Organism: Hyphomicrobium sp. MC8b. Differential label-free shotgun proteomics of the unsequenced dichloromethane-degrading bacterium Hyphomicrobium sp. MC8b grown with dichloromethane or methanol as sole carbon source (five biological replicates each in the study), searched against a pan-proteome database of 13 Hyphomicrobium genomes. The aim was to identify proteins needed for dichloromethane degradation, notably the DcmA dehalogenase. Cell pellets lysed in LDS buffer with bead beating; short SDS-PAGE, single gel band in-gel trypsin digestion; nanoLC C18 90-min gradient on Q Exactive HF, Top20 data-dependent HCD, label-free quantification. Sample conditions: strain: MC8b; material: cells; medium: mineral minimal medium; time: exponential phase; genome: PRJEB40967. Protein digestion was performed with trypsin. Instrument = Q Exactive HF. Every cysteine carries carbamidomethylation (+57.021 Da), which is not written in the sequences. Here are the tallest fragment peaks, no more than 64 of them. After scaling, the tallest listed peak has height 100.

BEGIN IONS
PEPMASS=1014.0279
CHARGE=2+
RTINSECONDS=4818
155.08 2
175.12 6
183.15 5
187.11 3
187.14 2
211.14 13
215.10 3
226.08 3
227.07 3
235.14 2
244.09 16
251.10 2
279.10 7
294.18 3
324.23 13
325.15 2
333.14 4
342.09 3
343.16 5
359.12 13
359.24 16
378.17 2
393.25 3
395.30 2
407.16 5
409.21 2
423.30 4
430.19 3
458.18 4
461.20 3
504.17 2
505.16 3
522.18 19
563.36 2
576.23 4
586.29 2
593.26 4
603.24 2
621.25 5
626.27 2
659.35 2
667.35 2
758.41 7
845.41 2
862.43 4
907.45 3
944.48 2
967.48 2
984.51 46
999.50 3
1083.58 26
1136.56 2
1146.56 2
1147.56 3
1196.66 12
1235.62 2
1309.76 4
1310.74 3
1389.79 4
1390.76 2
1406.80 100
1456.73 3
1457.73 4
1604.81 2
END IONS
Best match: unknown